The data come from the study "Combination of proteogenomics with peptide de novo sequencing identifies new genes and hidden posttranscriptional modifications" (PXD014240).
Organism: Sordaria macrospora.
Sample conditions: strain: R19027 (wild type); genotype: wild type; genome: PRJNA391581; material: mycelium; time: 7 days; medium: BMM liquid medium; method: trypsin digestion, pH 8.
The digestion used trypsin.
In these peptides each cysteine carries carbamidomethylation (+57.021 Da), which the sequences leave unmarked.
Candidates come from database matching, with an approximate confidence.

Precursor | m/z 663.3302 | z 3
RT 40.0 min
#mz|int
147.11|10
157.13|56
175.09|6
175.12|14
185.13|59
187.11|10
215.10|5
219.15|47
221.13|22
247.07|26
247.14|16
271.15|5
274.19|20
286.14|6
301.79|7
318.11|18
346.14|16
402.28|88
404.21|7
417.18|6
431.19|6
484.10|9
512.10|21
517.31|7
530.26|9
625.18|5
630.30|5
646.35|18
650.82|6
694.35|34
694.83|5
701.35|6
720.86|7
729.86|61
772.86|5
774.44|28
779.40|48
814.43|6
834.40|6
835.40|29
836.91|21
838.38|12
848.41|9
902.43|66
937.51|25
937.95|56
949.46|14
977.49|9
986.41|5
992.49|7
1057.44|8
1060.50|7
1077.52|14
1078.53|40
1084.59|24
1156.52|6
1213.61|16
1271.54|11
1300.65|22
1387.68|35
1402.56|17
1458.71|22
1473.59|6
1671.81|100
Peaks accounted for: y1 147.11, y5 646.35, y6 774.44, y7 937.51, y8 1084.59, y9 1213.61, y10 1300.65, y10++ 650.82, y11 1387.68, y11++ 694.35, y12 1458.71, y12++ 729.86, y13++ 779.40, y14++ 836.91, y15++ 902.43, y16++ 937.95, b2 185.13, b4 431.19, b5 530.26, y12-H2O++ 720.86, b15-H2O++ 834.40, a2 157.13, DV-CO internal 187.11, DV internal 215.10, MD internal 247.07, DVA internal 286.14, AMD internal 318.11, MDV internal 346.14, AMDV internal 417.18
Likeliest peptide: IAMDVASSEFYKEDVK[Formyl]K
Chance of being right: 85%
Other candidates: another sequence or form (prob. 15%)
PTMs: formylation on K16
Theoretical neutral mass: 1986.9608 Da
Bonds covered: 13 of 16
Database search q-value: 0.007
Source protein: Enolase (SMACR_00379, A0A8S8ZQ61)
Location: 243-259
Neutral mass: 1986.969 Da